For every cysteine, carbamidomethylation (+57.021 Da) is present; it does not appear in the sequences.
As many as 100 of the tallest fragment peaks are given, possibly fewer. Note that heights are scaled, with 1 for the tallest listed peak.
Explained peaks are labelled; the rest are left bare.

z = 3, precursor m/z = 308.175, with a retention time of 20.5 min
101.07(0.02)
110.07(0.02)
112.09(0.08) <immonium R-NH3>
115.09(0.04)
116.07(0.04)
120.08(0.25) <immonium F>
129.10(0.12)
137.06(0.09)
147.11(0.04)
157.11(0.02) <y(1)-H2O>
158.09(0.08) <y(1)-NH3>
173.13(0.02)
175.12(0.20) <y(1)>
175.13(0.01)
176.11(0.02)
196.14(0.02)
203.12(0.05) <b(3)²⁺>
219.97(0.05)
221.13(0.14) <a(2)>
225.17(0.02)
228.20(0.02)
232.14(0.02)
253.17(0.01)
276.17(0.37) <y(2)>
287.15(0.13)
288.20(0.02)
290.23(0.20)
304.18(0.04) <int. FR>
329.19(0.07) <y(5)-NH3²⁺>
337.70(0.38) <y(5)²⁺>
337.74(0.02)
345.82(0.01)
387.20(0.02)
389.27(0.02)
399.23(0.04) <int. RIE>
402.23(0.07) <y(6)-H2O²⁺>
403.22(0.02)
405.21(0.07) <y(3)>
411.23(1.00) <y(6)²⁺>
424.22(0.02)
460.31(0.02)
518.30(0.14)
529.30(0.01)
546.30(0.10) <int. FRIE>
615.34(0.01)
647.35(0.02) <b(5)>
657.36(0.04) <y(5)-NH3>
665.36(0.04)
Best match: TFRIETR
Certainty: secure, 98%
Formula: C40H67N13O12; Monoisotopic mass: 921.5032 Da; Share of listed intensity explained: 71%; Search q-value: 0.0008; Order not shown by the fragments: none

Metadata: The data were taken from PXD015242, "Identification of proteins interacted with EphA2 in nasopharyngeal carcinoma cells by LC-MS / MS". Taxon: Homo sapiens. The sample: strain: 5-8F nasopharyngeal carcinoma cell line; material: cell lysate; health: nasopharyngeal carcinoma; extract: anti-EphA2 co-immunoprecipitate, SDS-PAGE in-gel tryptic digest. Digested with trypsin. Instrument and fragmentation method: Q Exactive, HCD.